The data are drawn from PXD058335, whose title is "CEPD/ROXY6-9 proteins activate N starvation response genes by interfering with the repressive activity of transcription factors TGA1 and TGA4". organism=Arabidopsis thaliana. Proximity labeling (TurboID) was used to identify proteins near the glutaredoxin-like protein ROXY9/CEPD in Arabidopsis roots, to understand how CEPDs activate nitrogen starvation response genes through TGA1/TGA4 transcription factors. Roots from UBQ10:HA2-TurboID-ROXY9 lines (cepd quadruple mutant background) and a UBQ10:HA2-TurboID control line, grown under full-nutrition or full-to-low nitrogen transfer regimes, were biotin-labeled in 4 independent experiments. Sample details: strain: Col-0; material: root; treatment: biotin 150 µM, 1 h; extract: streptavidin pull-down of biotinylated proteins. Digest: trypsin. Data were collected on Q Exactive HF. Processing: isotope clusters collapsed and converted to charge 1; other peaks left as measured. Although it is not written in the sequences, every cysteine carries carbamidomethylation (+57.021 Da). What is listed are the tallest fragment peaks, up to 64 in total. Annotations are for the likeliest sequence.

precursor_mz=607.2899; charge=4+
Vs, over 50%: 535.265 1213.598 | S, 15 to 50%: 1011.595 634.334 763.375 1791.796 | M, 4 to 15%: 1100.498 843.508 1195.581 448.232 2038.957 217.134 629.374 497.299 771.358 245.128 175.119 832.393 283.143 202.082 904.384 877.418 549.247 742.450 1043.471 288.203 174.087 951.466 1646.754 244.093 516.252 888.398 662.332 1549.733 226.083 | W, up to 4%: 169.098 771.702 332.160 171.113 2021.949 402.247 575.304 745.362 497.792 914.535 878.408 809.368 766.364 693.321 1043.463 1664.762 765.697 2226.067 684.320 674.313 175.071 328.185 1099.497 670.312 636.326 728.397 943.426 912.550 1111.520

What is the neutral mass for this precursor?
The value is 2425.130 Da, the product of (m/z − 1.00728) and 4.

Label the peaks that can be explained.
174.09  a2
175.07  internal-SS
175.12  y1
202.08  b2
217.13  internal-PF-CO
226.08  internal-NE-H2O
244.09  internal-NE
245.13  internal-PF
288.20  y2
332.16  internal-PFS
448.23  y3
535.27  y4
634.33  y5
693.32  b13-NH3²⁺
745.36  y6-H2O
763.38  y6
766.36  b14-H2O²⁺
832.39  b15²⁺
877.42  y7
888.40  b16-NH3²⁺
943.43  b9
951.47  y16²⁺
1111.52  y9
1549.73  b14
1646.75  b15-NH3
2021.95  y17-NH3
2038.96  y17

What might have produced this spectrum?
NSSVHTETSKPFSFNEVSCIR 99%

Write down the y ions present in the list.
y1, y2, y3, y4, y5, y6, y7, y9, y16 and y17.

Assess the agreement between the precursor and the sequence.
m/z calculated: 607.2906. Resulting error: -1.1 ppm.

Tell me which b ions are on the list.
b2, b9, b14 and b15.